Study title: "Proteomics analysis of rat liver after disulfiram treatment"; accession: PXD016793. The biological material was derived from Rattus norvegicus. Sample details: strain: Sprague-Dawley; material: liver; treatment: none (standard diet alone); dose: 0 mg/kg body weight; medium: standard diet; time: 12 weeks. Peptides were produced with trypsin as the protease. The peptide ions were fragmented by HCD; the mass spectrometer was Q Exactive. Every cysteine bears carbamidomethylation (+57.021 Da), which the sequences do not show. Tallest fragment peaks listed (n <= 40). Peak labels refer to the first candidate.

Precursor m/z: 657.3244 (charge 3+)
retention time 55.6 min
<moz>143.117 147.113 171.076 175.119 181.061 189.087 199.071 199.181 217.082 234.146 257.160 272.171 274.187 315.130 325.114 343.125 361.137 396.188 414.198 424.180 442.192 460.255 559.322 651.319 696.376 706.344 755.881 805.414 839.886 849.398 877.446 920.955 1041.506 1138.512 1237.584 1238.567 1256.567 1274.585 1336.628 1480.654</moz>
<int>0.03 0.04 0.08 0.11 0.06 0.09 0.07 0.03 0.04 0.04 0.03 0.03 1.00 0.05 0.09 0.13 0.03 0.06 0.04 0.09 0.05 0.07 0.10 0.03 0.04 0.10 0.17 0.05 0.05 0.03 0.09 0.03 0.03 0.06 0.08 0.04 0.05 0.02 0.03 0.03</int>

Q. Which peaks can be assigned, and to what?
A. 175.12 y1 +R, 274.19 y2 +V, 460.26 y4 +AD, 559.32 y5 +V, 696.38 y6 +H, 1041.51 y9 +EES, 706.34 y12 2+ +VDR, 755.88 y13 2+ +V, 805.41 y14 2+ +V, 877.45 y16 2+ +GS, 920.96 y17 2+ +S, 217.08 b2 +ES, 361.14 b4 +GS, 1274.59 b12, 257.16 y2-NH3, 199.07 b2-H2O, 343.13 b4-H2O, 442.19 b5-H2O, 1256.57 b12-H2O, 839.89 b16-H2O 2+, 189.09 a2, 651.32 parent-H2O 3+

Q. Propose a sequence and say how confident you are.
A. ESGSVVVDREESHVADVR
Chance of being right: 99%
Lower-ranked matches: none close

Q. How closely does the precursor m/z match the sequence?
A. The theoretical value, m/z 657.3240, yields a relative error of +0.6 ppm.

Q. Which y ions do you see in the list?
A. y1, y2, y4, y5, y6, y9, y12, y13, y14, y16 and y17.

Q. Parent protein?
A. MIA SH3 domain ER export factor 3 (Mia3, A0ABK0LMS4), residues 790 to 807; number of other genes with the same peptide: 1.